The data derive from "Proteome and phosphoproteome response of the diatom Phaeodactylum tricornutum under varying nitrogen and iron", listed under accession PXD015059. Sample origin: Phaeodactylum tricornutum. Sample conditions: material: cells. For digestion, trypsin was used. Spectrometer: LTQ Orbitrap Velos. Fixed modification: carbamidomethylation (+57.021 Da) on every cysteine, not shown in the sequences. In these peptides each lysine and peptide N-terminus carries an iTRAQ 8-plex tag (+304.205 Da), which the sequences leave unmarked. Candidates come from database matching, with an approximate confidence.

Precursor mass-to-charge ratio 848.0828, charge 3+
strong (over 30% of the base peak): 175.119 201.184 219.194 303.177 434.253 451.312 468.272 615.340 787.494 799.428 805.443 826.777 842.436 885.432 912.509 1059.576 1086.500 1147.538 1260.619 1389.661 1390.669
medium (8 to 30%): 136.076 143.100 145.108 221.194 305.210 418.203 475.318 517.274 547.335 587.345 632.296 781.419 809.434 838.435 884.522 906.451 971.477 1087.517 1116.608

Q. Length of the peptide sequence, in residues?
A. 20 residues.

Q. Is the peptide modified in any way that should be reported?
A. Modifications to report: none.

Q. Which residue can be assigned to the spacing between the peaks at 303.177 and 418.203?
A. Observed difference: 115.026. Matching residue: aspartate (D). Residue mass: 115.027.

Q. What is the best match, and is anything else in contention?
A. YFPSIFGPNEDEPLDVDGAR (prob. 0.99)

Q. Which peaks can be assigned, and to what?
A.
175.119,y1+
303.177,y3+
418.203,y4+
517.274,y5+
632.296,y6+
842.436,y8+
971.477,y9+
1086.500,y10+
468.272,b1+
615.340,b2+
799.428,b4+
912.509,b5+
1059.576,b6+
1116.608,b7+
781.419,b4-H2O+
587.345,a2+
884.522,a5+
136.076,Imm-Y
305.210,intact tag

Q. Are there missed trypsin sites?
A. Missed cleavages: none.

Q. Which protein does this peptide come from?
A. 5-oxoprolinase (PTTT1_LOCUS31126, A0A8J9SC64), residues 417 to 436.